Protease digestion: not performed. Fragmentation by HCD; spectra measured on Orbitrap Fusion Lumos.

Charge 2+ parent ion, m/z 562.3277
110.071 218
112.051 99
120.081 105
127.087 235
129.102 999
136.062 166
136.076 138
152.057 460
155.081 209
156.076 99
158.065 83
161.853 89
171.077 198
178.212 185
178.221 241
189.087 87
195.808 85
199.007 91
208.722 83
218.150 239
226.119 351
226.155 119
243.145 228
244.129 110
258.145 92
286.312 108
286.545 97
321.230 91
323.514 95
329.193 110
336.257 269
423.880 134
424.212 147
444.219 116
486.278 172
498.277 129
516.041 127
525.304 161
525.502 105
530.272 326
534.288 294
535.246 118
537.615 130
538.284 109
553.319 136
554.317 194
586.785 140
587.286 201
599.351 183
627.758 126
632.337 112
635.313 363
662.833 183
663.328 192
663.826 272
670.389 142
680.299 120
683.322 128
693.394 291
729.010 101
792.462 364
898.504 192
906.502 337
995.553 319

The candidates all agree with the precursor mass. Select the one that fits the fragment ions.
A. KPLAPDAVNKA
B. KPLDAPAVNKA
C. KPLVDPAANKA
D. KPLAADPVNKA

B
Series b and y, matched ions: 8 for A, 11 for B, 7 for C and 8 for D.

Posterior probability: 0.99
Fragment annotation: y(2) at 218.150, b(2) at 226.155, b(3)-H2O at 321.230, y(10)++ at 498.277, b(5) at 525.304, precursor-H2O++ at 553.319, y(6) at 599.351, y(7) at 670.389, b(7) at 693.394, b(8) at 792.462, y(9) at 898.504, b(9) at 906.502, y(10) at 995.553